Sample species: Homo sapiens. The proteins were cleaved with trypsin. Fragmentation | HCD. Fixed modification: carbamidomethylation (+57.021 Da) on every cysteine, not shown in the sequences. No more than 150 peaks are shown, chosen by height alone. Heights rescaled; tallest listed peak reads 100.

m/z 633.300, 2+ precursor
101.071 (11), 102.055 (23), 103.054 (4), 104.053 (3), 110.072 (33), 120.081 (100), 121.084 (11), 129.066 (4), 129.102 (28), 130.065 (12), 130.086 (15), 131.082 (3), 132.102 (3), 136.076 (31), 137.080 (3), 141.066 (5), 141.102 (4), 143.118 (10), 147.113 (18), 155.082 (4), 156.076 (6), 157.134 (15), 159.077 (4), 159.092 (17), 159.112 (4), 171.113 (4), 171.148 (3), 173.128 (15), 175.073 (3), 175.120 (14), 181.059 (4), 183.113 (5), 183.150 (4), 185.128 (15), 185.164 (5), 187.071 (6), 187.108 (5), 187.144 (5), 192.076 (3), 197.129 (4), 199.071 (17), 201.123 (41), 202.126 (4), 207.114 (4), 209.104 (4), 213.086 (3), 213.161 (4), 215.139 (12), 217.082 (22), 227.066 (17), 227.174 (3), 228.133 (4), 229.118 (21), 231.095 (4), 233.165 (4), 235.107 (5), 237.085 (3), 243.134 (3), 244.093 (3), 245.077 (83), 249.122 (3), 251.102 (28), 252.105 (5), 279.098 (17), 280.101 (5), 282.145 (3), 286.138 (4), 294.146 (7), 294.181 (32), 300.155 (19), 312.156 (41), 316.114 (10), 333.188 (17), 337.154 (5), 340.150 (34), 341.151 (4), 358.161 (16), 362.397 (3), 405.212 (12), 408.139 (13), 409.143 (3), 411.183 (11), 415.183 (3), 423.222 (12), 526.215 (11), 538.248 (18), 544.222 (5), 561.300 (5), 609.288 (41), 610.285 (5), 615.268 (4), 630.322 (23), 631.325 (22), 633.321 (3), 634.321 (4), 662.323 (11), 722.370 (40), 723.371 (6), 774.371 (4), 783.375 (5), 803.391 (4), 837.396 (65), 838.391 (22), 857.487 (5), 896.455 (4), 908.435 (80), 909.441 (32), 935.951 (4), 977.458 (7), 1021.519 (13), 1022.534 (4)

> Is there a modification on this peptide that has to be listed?
Yes, the following: deamidation on N5.

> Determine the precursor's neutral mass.
1264.585 Da, from (m/z − 1.00728) × 2.

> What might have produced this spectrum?
EDIAN(deam)LADEFK (0.99)

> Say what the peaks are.
102.055 = a1 | 120.081 = imm(F) | 121.084 = imm(F) isotope | 129.102 = y1-H2O | 130.086 = y1-NH3 | 147.113 = y1 | 157.134 = int(IA-CO) | 159.077 = int(AN(deam)-CO) | 185.128 = int(IA) | 187.071 = int(AN(deam)) | 201.123 = int(DI-CO) | 202.126 = int(DI-CO) isotope | 217.082 = a2 | 227.066 = b2-H2O | 229.118 = int(DI) | 245.077 = b2 | 294.181 = y2 | 300.155 = int(DIA) | 316.114 = int(ADE) | 340.150 = b3-H2O | 341.151 = b3-H2O isotope | 358.161 = b3 | 405.212 = y3-H2O | 411.183 = b4-H2O | 415.183 = int(DIAN(deam)) | 423.222 = y3 | 526.215 = b5-H2O | 538.248 = y4 | 544.222 = b5 | 609.288 = y5 | 722.370 = y6 | 723.371 = y6 isotope | 837.396 = y7 | 908.435 = y8 | 909.441 = y8 isotope | 1021.519 = y9